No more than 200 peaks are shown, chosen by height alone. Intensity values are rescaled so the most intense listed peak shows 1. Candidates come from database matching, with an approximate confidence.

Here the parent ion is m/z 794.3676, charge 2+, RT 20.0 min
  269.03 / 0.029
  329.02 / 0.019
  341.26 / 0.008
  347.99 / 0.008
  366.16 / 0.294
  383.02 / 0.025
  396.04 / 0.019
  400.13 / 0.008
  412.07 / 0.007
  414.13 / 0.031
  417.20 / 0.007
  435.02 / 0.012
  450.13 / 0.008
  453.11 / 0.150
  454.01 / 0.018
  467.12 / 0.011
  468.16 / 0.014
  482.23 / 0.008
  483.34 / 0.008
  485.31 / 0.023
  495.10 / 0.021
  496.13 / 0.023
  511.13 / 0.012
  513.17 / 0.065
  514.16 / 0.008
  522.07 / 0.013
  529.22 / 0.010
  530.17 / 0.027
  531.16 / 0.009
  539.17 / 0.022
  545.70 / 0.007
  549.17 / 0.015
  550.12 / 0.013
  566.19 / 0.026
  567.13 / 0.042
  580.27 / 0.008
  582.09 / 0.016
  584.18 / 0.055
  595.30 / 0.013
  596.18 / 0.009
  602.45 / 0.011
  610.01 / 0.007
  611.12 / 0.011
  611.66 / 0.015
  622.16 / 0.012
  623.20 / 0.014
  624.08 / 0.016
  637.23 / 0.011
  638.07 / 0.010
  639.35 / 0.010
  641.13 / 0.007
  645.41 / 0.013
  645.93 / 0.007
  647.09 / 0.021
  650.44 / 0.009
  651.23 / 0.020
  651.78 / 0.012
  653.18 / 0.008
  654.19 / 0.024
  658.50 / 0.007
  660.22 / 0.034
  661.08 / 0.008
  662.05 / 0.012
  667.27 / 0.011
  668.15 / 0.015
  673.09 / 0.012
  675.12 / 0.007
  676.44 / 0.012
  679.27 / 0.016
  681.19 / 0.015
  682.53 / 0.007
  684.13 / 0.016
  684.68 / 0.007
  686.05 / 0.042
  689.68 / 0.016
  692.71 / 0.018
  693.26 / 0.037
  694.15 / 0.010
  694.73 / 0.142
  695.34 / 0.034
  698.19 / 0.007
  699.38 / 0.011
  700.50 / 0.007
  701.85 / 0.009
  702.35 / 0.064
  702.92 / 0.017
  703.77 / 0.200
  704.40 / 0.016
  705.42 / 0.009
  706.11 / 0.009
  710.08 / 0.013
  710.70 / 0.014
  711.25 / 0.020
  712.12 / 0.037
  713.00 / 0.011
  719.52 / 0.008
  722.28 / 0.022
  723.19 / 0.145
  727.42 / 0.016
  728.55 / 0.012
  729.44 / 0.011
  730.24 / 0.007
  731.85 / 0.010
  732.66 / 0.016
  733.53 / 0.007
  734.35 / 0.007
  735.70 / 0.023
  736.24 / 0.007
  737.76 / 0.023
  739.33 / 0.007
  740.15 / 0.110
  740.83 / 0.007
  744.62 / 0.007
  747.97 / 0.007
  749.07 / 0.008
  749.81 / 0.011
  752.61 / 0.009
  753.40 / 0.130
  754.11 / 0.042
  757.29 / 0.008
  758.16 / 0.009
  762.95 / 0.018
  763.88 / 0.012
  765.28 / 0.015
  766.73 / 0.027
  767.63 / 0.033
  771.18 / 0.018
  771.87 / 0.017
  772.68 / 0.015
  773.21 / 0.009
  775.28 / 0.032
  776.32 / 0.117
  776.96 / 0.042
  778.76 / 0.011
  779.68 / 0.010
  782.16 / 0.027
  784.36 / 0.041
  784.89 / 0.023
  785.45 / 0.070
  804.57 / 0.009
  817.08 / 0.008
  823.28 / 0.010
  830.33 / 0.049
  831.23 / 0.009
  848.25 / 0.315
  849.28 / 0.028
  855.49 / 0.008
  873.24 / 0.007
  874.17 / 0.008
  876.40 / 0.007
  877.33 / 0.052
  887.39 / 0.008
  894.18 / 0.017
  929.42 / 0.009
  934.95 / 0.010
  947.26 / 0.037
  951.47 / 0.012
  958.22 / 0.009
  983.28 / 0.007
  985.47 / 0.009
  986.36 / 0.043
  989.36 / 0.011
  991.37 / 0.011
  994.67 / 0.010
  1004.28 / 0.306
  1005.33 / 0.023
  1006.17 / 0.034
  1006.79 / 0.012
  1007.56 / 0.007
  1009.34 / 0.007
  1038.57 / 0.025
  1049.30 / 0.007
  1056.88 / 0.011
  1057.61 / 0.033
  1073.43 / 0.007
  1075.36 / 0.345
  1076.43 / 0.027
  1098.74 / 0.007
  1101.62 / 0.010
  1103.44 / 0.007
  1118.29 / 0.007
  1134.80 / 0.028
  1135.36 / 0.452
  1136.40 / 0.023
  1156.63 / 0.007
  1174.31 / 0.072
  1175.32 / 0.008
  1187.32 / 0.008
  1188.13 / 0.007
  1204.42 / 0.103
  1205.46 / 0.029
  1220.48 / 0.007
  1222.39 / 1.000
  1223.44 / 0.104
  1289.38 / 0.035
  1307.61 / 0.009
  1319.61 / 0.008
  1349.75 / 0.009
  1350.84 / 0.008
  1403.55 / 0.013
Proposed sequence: LANDVAGVHEESPSY
P(correct): 0.99
Mods: none | Elemental formula: C68H102N18O26 | Monoisotopic mass: 1586.7213 Da | Error: -0.4 ppm | Explained intensity: 63% | Backbone bonds with an ion: 13 of 14 | Order not fixed by the main ion series: none
Ion assignments:
mz,ion
1222.39,b12
1135.36,b11
1075.36,y10
848.25,y7
1004.28,y9
366.16,y3
703.77,b14^2
453.11,y4
723.19,b8-17
694.73,b14-18^2
740.15,b8
1223.44,b12 M+1
1204.42,b12-18
785.45,precursor-18^2
513.17,b5
702.35,y13^2
584.18,b6
877.33,b9
986.36,y9-18
567.13,b6-17
947.26,y8
1289.38,y12
414.13,b4
269.03,y2
849.28,y7 M+1
1076.43,y10 M+1
566.19,b6-18
1005.33,y9 M+1
737.76,y14^2
496.13,b5-17
1136.40,b11 M+1
722.28,b8-18
495.10,b5-18
454.01,y4 M+1
514.16,b5 M+1

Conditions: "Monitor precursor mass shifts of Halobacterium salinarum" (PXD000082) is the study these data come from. Species in the dataset: Halobacterium salinarum and Homo sapiens. The protease here was trypsin. Peptides were fragmented with CID and the spectra were recorded on LTQ Orbitrap. Expect fragment mass errors of up to 0.5 m/z.